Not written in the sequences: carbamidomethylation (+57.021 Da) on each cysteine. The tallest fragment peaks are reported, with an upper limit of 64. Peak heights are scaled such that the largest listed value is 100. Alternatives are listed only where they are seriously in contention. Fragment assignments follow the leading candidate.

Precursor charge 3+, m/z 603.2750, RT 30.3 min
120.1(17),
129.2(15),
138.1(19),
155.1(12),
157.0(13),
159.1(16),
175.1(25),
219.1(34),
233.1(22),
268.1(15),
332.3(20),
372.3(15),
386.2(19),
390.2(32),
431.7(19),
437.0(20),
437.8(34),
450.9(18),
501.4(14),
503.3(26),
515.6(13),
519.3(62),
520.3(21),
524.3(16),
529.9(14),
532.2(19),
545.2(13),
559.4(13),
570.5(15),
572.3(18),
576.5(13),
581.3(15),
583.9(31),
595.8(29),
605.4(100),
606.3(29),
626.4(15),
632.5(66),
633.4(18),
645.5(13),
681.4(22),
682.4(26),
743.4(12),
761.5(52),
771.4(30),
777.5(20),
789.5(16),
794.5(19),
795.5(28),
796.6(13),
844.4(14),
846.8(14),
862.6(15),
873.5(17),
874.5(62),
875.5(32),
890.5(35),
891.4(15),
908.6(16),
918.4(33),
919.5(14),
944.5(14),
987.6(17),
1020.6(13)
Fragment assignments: 175.1 = y1 | 386.2 = b7-H2O²⁺ | 390.2 = y3 | 450.9 = b8-H2O²⁺ | 501.4 = y8-H2O²⁺ or y4-H2O | 519.3 = y4 | 520.3 = y4 iso1 | 524.3 = b9²⁺ | 605.4 = b5 | 606.3 = b5 iso1 | 632.5 = y5 | 633.4 = y5 iso1 | 645.5 = b11²⁺ | 743.4 = y6-H2O | 761.5 = y6 | 771.4 = b7-H2O | 789.5 = b7 | 873.5 = y7-NH3 | 890.5 = y7 | 891.4 = y7 iso1 | 918.4 = b8 | 919.5 = b8 iso1
Sequence: FRDADPSEEELETNR [0.99]
Calculated mass: 1806.8020 Da | Explained intensity: 44% | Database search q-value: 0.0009 | From protein: Kinesin motor domain-containing protein (TGME49_267370, S8EYX5) | Position in protein: 1119-1133 | Taxon: Toxoplasma gondii | Residues the ladder does not order: F1-D5, P6-S7, T13-N14

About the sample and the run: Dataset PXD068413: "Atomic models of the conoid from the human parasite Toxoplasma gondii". Sample from Toxoplasma gondii. Proteins were proteolysed with trypsin. Acquired on Orbitrap Eclipse. Expect fragment mass errors of up to 0.5 m/z.